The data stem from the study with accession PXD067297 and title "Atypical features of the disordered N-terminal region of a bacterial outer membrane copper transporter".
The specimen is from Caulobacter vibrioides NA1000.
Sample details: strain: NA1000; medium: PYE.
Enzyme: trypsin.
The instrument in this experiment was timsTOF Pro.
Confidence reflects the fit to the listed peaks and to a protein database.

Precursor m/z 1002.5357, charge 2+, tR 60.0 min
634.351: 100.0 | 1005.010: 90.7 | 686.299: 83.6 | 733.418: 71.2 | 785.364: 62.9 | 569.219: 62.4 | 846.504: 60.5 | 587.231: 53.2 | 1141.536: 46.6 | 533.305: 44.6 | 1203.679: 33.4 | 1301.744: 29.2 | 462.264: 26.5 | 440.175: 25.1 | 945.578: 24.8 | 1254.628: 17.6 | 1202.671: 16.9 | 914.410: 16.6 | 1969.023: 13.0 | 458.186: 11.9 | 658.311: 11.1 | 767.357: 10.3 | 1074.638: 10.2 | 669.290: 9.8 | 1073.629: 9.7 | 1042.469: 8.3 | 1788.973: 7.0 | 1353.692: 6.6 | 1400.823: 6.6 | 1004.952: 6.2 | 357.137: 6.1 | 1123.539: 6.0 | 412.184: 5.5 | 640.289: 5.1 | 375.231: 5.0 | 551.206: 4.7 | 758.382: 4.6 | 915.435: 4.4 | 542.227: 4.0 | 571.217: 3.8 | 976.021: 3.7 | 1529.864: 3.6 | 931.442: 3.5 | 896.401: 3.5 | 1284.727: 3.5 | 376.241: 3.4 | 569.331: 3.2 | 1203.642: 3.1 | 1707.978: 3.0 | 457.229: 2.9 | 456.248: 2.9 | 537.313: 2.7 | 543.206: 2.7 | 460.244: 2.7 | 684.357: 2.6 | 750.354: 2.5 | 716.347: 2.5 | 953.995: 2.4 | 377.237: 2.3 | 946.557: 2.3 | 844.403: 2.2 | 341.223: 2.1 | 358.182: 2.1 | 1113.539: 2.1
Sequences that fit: {"QSTGTEVVEQVIVTASTVR": "99%"}
Modifications: none
Precursor mass error: +1.7 ppm
Explained intensity: 68%
Backbone bonds with an ion: 13 of 18
Protein: TonB-dependent receptor (CCNA_00210, A0A0H3C4Q2)
Residues: 26-44
Organism: Caulobacter vibrioides
Measured neutral mass: 2003.057 Da
Termini: one end was not made by the enzyme
Residues the ladder does not order: Q1-S2, T3-T5, T17-R19
Peak identities:
* 357.14 = b4-NH3
* 375.23 = y3
* 456.25 = int(VVEQ)
* 457.23 = int(EVVE)
* 458.19 = b5-NH3
* 462.26 = y4
* 533.31 = y5
* 537.31 = y10²⁺
* 587.23 = b6-NH3
* 634.35 = y6
* 686.30 = b7-NH3
* 733.42 = y7
* 785.36 = b8-NH3
* 846.50 = y8
* 914.41 = b9-NH3
* 931.44 = b9
* 945.58 = y9
* 1042.47 = b10-NH3
* 1073.63 = y10
* 1074.64 = y10+i
* 1141.54 = b11-NH3
* 1202.67 = y11
* 1254.63 = b12-NH3
* 1284.73 = y12-NH3
* 1301.74 = y12
* 1353.69 = b13-NH3
* 1400.82 = y13
* 1529.86 = y14
* 1788.97 = y17